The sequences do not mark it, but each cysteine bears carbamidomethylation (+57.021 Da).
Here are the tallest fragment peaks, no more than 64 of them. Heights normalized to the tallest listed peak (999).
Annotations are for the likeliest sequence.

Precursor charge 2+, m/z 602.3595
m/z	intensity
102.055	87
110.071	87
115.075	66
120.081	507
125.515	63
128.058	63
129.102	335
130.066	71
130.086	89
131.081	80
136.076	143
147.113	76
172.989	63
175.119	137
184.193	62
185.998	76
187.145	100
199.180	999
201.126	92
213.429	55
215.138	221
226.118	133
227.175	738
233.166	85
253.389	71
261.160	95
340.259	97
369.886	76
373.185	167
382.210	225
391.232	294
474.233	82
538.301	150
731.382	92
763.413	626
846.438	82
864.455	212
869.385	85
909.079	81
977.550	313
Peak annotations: y1 (147.113) | y3 (391.232) | y4 (538.301) | y6 (763.413) | y6^2+ (382.210) | y7 (864.455) | y8 (977.550) | b2 (227.175) | b3 (340.259) | y1-H2O (129.102) | y1-NH3 (130.086) | a2 (199.180) | LT-CO internal (187.145) | LT internal (215.138) | PQ internal (226.118) | PQF internal (373.185) | TPQF internal (474.233) | imm. F (120.081)
Best candidate: LLLTPQFPFK - confident
Precursor mass error: -1.6 ppm
Bonds covered: 6 of 9
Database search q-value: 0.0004
Source protein: Origin recognition complex subunit 3 (Orc3, Q9JK30)
Protein positions: 298-307

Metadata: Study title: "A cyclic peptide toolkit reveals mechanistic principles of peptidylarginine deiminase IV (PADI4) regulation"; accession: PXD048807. Sample origin: Mus musculus. Recorded for this sample: strain: E14 mouse embryonic stem cells; material: cell lysate; genotype: stable expression of human PADI4; extract: cyclic peptide pull-down. Cleavage enzyme: trypsin. Precursors were fragmented using HCD; instrument: Q Exactive.